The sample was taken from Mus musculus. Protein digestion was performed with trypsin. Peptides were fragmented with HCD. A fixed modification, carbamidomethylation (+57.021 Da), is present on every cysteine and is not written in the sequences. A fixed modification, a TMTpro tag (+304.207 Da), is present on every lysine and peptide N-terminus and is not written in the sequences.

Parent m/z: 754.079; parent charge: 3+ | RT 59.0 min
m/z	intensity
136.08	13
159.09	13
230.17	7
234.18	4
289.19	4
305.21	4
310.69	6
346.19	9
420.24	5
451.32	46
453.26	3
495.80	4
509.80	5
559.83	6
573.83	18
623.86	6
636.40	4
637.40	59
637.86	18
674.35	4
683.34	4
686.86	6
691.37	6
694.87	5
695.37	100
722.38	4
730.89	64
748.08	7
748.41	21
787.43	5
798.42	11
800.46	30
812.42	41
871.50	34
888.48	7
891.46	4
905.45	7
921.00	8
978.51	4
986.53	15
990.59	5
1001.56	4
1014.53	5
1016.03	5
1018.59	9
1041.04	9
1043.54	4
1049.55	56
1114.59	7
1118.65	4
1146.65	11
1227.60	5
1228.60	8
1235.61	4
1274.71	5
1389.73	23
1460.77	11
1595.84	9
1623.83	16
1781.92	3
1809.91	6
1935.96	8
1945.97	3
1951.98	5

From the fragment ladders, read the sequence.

With m/z 754.079 and charge 3+, the precursor has a neutral mass of 2259.215 Da.

For the y series, read from the C-terminus and start from water plus a proton (19.018):
y1 451.32: +432.30 = K(+304.21)
y2 637.40: +186.08 = W
y3 800.46: +163.06 = Y
y4 871.50: +71.04 = A
y5 986.53: +115.03 = D
y6 1114.59: +128.06 = Q
Gap from the last y ion to MH+: 1145.63 = a gap that this step does not resolve

From the N-terminus, the b series, with one proton (1.007) as its origin:
b1 420.24: +419.23 = D with the terminal +304.21
b3 691.37: +271.13 = a gap, perhaps D + R
b(n) 1018.59: +327.22 = a gap that this step does not resolve
b(n) 1146.65: +128.06 = Q
b(n) 1274.71: +128.06 = Q
b(n) 1389.73: +115.02 = D
b(n) 1460.77: +71.04 = A
b(n) 1623.83: +163.06 = Y
b(n) 1809.91: +186.08 = W
What is left from the last b ion to MH+ less water: 432.30 = K(+304.21)

Together the steps give D[271.13][327.22]QQDAYWK, with each open stretch written as its mass.

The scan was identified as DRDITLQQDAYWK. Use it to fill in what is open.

The gap of 271.13 is RD, calculated 271.128.
The gap of 327.22 is ITL, calculated 327.216.
The whole peptide comes to 2259.214 Da, against 2259.215 measured.

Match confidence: 99%
Annotation:
imm. Y: 136.08
imm. W: 159.09
tag ion: 305.21
y2-NH3++: 310.69
b3++: 346.19
b1+: 420.24
y1+: 451.32
b5++: 453.26
b6++: 509.80
b7++: 573.83
y2+: 637.40
b8++: 637.86
b3-NH3+: 674.35
b9-NH3++: 686.86
b3+: 691.37
b9++: 695.37
b10-NH3++: 722.38
b10++: 730.89
parent-H2O+++: 748.08
parent-NH3+++: 748.41
b4-NH3+: 787.43
y3+: 800.46
b11++: 812.42
y4+: 871.50
b5-NH3+: 888.48
y12++: 921.00
y5+: 986.53
a6+: 990.59
b6-NH3+: 1001.56
b6+: 1018.59
y6+: 1114.59
a7+: 1118.65
b7+: 1146.65
b8+: 1274.71
b9+: 1389.73
b10+: 1460.77
a11+: 1595.84
b11+: 1623.83
a12+: 1781.92
b12+: 1809.91